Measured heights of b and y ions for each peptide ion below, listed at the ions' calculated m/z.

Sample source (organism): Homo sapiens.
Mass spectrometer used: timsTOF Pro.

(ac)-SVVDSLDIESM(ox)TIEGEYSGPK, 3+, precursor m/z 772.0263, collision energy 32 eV
{328.1867, 100} "b3"
{836.3746, 75} "y15 2+"
{993.9460, 57} "y18 2+"
{1043.4802, 91} "y19 2+"

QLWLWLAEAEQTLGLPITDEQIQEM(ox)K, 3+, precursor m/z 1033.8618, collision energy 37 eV
{541.3133, 76} "b4"
{551.2494, 39} "y4"
{674.3267, 59} "y11 2+"
{727.3926, 100} "b5"
{792.3920, 48} "y6"
{1040.5564, 28} "b8"
{1137.5093, 60} "y9"
{1347.6461, 43} "y11"
{1368.6947, 65} "b11"

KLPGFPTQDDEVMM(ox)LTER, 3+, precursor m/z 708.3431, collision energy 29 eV
{242.1863, 62} "b2"
{371.2183, 63} "b7 2+"
{405.2092, 29} "y3"
{543.3289, 24} "b5"
{614.7958, 100} "b11 2+"
{665.3287, 91} "y5"
{796.3692, 75} "y6"
{869.4880, 38} "b8"
{895.4376, 18} "y7"
{941.4215, 74} "y16 2+"
{984.5149, 32} "b9"
{1139.5071, 27} "y9"
{1228.5845, 40} "b11"

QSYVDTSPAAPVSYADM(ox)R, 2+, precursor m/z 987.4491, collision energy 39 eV
{379.1612, 72} "b3"
{478.2296, 100} "b4"
{508.2184, 54} "y4"
{593.2566, 55} "b5"
{758.3138, 38} "y6"
{781.3363, 93} "b7"
{857.3822, 48} "y7"
{949.4261, 54} "b9"
{954.4349, 45} "y8"
{1020.4633, 55} "b10"
{1025.4720, 39} "y9"
{1096.5092, 61} "y10"
{1193.5619, 39} "y11"
{1280.5940, 39} "y12"

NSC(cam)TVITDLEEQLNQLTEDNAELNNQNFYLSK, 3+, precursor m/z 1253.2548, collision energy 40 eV
{510.2922, 42} "y4"
{562.2290, 48} "b5"
{657.3607, 28} "y5"
{675.3130, 41} "b6"
{771.4036, 56} "y6"
{776.3607, 73} "b7"
{899.4622, 55} "y7"
{950.4396, 32} "y16 2+"
{1004.4717, 34} "b9"
{1006.9816, 72} "y17 2+"
{1013.5051, 100} "y8"
{1127.5480, 31} "y9"
{1133.5143, 60} "b10"
{1240.6321, 36} "y10"
{1313.1250, 42} "y22 2+"
{1434.1884, 72} "y24 2+"